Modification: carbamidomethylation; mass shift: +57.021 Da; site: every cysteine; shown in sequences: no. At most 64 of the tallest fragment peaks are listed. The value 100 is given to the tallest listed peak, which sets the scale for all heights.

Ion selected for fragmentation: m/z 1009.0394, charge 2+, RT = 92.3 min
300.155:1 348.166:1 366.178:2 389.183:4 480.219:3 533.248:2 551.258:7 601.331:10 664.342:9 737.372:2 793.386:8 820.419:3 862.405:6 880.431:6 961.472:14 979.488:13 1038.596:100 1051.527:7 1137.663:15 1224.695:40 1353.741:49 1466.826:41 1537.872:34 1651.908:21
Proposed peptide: LDHNALESVPLNLPESLR
Est. probability: 90%
Modified residues: none | Formula: C88H145N25O29 | Calculated monoisotopic mass: 2016.0640 Da | Matched intensity: 94% | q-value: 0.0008 | Source protein: Mimecan (OGN, P20774) | Residues: 220-237 | Species: Homo sapiens | Neutral mass: 2016.064 Da | Order taken from the database: L1-H3, P10-L13, P14-R18
Peak annotations:
y9+: 1038.596
y12+: 1353.741
y13+: 1466.826
y11+: 1224.695
y14+: 1537.872
y15+: 1651.908
y10+: 1137.663
b9-H2O+: 961.472
b9+: 979.488
y5+: 601.331
b6+: 664.342
b7+: 793.386
b5+: 551.258
b8-H2O+: 862.405
b4+: 480.219
b3+: 366.178
b5-H2O+: 533.248
b3-H2O+: 348.166

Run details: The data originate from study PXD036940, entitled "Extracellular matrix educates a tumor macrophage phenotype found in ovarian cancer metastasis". The material is from Homo sapiens. The sample: clinical group: ovarian cancer metastasis; extract: ECM enrichment, urea solubilization, trypsin digest. enzyme=trypsin. MS/MS acquired on Q Exactive.